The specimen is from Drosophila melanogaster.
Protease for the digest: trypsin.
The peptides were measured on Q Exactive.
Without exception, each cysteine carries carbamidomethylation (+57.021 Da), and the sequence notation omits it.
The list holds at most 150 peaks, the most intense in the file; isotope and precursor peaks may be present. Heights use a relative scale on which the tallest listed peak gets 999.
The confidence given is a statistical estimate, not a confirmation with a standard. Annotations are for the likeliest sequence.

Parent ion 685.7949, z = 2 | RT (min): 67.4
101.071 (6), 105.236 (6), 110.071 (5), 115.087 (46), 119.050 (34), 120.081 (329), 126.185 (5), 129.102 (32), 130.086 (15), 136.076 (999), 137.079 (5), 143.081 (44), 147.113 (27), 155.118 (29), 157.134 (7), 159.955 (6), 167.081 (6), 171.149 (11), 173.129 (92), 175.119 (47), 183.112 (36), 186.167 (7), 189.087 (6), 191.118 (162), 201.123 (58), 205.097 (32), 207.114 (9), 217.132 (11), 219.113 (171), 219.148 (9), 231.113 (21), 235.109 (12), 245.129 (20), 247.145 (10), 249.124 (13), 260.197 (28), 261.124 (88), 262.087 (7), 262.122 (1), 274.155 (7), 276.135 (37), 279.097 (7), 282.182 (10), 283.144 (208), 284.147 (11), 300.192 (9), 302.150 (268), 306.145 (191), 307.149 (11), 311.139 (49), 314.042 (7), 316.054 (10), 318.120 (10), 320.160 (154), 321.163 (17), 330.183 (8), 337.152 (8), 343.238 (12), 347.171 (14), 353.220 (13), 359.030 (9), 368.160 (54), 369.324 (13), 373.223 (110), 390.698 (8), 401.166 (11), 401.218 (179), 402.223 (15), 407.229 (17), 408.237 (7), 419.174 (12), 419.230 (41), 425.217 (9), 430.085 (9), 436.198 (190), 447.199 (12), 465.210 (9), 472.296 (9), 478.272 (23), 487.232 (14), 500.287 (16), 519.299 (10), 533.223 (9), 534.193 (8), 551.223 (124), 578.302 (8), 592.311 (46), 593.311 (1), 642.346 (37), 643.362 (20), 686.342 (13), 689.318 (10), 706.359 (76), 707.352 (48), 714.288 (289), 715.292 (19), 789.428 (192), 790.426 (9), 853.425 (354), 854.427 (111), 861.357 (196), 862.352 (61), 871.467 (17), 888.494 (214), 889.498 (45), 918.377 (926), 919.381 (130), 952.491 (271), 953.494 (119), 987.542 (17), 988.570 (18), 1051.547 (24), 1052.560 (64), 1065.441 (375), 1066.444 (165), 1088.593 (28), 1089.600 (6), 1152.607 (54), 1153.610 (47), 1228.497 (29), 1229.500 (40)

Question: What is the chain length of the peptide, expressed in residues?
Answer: Residue count: 11.

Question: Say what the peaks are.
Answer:
m/z 115.087: a(2)+
m/z 120.081: imm F
m/z 136.076: imm Y
m/z 137.079: imm Y M+1
m/z 143.081: b(2)+
m/z 175.119: y(1)+
m/z 205.097: internal-FG
m/z 207.114: internal-AY-CO
m/z 235.109: internal-AY
m/z 262.087: internal-TC
m/z 279.097: internal-YD
m/z 283.144: internal-YF-CO
m/z 284.147: internal-YF-CO M+1
m/z 306.145: b(3)+
m/z 307.149: b(3)+ M+1
m/z 311.139: internal-YF
m/z 318.120: y(2)-NH3+
m/z 368.160: internal-YFG
m/z 419.174: y(3)-NH3+
m/z 436.198: y(3)+
m/z 533.223: y(8)++
m/z 534.193: y(4)-NH3+
m/z 551.223: y(4)+
m/z 714.288: y(5)+
m/z 715.292: y(5)+ M+1
m/z 861.357: y(6)+
m/z 918.377: y(7)+
m/z 919.381: y(7)+ M+1
m/z 1065.441: y(8)+
m/z 1066.444: y(8)+ M+1

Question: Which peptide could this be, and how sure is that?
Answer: {"AAYFGFYDTCR": "99%"}
Looks chimeric with: AFTVVFNNAM[+15.9949]LK, charge 2, m/z 685.86; its peaks: y(1)+ 147.113, b(2)+ 219.113, y(2)+ 260.197, b(3)+ 320.160, y(3)+ 407.229, b(4)+ 419.230, y(4)+ 478.272, y(5)+ 592.311, y(6)+ 706.359, y(7)+ 853.425, y(8)+ 952.491, y(10)+ 1152.607